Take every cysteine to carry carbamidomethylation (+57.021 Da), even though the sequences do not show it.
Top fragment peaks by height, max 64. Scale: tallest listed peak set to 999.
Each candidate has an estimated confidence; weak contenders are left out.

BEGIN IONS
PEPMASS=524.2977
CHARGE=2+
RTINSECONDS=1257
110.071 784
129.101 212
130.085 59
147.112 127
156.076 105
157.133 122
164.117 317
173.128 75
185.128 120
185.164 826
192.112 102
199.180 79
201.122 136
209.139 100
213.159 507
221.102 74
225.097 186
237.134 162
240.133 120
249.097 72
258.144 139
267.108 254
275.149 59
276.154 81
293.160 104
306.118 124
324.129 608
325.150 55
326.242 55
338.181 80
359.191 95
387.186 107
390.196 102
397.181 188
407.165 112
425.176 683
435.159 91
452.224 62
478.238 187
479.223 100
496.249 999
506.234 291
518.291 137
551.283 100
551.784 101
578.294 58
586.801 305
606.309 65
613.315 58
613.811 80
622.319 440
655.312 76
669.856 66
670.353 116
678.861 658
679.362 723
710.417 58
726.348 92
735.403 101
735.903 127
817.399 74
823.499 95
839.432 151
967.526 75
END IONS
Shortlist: no peptide assigned

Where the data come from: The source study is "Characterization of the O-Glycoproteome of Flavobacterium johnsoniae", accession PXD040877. The sample was prepared from Flavobacterium johnsoniae UW101. Sample details: strain: UW101; material: soluble fraction; extract: SDS-PAGE gel bands, trypsin digest. The digest was prepared with trypsin. Instrument used: Orbitrap Fusion Lumos.